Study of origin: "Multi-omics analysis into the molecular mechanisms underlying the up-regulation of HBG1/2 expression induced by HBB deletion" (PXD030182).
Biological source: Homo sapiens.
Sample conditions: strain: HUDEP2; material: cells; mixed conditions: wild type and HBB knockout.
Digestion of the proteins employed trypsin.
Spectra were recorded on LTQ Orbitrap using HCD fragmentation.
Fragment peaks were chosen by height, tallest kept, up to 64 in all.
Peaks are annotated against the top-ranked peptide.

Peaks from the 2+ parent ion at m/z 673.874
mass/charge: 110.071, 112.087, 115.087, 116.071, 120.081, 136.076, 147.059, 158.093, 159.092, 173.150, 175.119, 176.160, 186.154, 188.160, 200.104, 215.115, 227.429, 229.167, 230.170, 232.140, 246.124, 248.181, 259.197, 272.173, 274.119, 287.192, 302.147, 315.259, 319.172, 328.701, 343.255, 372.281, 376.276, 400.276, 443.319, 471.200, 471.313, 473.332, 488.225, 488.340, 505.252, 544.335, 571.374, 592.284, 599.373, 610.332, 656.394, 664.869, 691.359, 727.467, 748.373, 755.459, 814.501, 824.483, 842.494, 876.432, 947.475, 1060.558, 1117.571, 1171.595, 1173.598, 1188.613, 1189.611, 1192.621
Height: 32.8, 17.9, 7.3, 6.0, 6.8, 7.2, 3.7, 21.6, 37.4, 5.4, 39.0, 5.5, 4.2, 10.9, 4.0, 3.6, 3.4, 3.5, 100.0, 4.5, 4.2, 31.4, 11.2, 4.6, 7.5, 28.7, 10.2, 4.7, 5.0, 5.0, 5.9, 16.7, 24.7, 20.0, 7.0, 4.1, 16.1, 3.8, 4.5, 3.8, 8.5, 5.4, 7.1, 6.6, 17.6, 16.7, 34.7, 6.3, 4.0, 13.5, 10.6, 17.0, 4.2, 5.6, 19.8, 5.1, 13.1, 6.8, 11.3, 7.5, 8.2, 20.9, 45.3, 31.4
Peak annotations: 175.119 -> y1 +R, 232.140 -> y2 +G, 319.172 -> y3 +S, 505.252 -> y4 +W, 592.284 -> y5 +S, 691.359 -> y6 +V, 748.373 -> y7 +G, 876.432 -> y8 +Q, 947.475 -> y9 +A, 1060.558 -> y10 +L, 287.192 -> b1 +[+229.1629]-G, 400.276 -> b2 +L, 471.313 -> b3 +A, 599.373 -> b4 +Q, 656.394 -> b5 +G, 755.459 -> b6 +V, 842.494 -> b7 +S, 158.093 -> y1-NH3, 215.115 -> y2-NH3, 302.147 -> y3-NH3, 488.225 -> y4-NH3, 824.483 -> b7-H2O, 259.197 -> a1, 372.281 -> a2, 443.319 -> a3, 571.374 -> a4, 727.467 -> a6, 814.501 -> a7, 664.869 -> precursor-H2O++, 200.104 -> int AQ, 246.124 -> int SW-CO, 274.119 -> int SW, 112.087 -> imm R-NH3, 159.092 -> imm W, 230.170 -> cleaved tag
Sequence: [+229.1629]-GLAQGVSWSGR
Estimated probability: 99%
Could also be: none
Modified residues: a TMT 6/10/11-plex tag on the N-terminus; Matched intensity: 62%; Bonds covered: 10 of 10; Organism: Homo sapiens; Order not fixed by the main ion series: none